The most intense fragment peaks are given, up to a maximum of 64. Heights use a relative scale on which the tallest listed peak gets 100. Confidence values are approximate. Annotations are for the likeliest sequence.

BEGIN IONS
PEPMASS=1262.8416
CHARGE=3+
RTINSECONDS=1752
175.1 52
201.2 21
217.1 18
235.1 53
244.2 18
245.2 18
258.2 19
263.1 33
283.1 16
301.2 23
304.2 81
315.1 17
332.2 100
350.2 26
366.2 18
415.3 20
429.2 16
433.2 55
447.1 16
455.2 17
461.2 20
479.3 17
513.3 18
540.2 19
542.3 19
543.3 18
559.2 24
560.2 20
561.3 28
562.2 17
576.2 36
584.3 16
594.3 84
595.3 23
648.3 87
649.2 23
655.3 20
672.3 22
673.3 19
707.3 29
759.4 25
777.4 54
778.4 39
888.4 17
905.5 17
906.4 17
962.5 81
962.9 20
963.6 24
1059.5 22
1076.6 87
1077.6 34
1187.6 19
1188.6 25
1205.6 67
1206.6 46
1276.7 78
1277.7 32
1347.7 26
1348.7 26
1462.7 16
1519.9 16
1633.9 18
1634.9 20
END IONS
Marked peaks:
  175.1 y1+ +R
  304.2 y2+ +E
  433.2 y3+ +E
  217.1 y3++
  561.3 y4+ +Q
  648.3 y5+ +S
  777.4 y6+ +E
  905.5 y7+ +Q
  962.5 y8+ +G
  1076.6 y9+ +N
  1205.6 y10+ +E
  1276.7 y11+ +A
  1347.7 y12+ +A
  1462.7 y13+ +D
  1633.9 y16+ +GGG
  263.1 b2+ +DF
  350.2 b3+ +S
  479.3 b4+ +E
  594.3 b5+ +D
  707.3 b6+ +I
  415.3 y3-H2O+
  759.4 y6-H2O+
  888.4 y7-NH3+
  1059.5 y9-NH3+
  1187.6 y10-H2O+
  245.2 b2-H2O+
  332.2 b3-H2O+
  461.2 b4-H2O+
  576.2 b5-H2O+
  235.1 a2+
  1188.6 y23++ or y10-NH3+
  595.3 b5+ isotope
  649.2 y5+ isotope
  1206.6 y10+ isotope
  1277.7 y11+ isotope
  1348.7 y12+ isotope
  1634.9 y16+ isotope
Hits:
1. DFSEDIADQNFEQNGEAENGGGDAAENGQESQEER - 0.99
Modified residues: none; Elemental formula: C150H220N46O70; Calculated monoisotopic mass: 3785.5069 Da; Precursor error: -1.0 ppm; Intensity explained: 73%; Backbone bonds with an ion: 19 of 34; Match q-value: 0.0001; Protein: RNA-binding protein squid isoform X1 (LOC408936, A0A7M7R4Y7); Protein positions: 8-42; Species: Apis mellifera; Precursor neutral mass: 3785.503 Da; Stretches of unproven order: D1-F2, A7-N19

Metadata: The sample was prepared from Apis mellifera. Recorded for this sample: material: hemocytes; extract: cell-surface tryptic shaving peptides. The peptides result from digestion with trypsin. MS2 spectra: HCD, acquired on Orbitrap Exploris 240. The fragment scans are low resolution (about ±0.5 m/z).